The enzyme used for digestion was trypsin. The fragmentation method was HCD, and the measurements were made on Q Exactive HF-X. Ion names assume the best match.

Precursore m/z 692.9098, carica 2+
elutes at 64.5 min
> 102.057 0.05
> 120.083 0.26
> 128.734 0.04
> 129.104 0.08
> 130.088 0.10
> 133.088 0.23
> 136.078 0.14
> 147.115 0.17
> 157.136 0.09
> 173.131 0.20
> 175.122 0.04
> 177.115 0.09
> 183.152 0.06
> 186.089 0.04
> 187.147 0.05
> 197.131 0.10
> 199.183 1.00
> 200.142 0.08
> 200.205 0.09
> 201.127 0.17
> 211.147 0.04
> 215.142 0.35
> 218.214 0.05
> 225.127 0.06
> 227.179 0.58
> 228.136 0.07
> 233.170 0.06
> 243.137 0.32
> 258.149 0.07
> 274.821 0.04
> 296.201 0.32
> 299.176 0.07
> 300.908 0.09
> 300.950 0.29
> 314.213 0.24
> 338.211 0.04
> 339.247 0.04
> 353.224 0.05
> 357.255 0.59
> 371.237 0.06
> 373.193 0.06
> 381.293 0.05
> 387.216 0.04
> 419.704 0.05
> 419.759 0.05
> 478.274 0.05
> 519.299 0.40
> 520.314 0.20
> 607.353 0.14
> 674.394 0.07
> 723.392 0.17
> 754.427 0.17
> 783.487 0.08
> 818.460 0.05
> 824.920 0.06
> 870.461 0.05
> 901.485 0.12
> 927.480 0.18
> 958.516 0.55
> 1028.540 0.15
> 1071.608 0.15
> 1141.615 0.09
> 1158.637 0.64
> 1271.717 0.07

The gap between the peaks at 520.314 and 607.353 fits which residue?
Observed 87.039, residue mass 87.032, matched to serine (S).

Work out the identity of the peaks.
y1 +K (147.115), y3 +PL (357.255), y4 +Y (520.314), y5 +S (607.353), y6 +F (754.427), y7 +F (901.485), y8 +G (958.516), y9 +L (1071.608), y10 +S (1158.637), y11 +L (1271.717), b2 +IL (227.179), b3 +S (314.213), y1-H2O (129.104), y1-NH3 (130.088), y10-NH3 (1141.615), b3-H2O (296.201), a2 (199.183), int LS-CO (173.131), int PL-CO (183.152), int LS (201.127), int PL (211.147), int SLG (258.149), Imm-F (120.083), Imm-Y (136.078)

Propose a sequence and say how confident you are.
#1 ILSLGFFSYPLK: 99%
Likely interfering peptide: ELLTGFGFPFQK (2+), giving b2 (243.137), y4 (519.299), y6 (723.392), y7 (870.461), y8 (927.480), y9 (1028.540)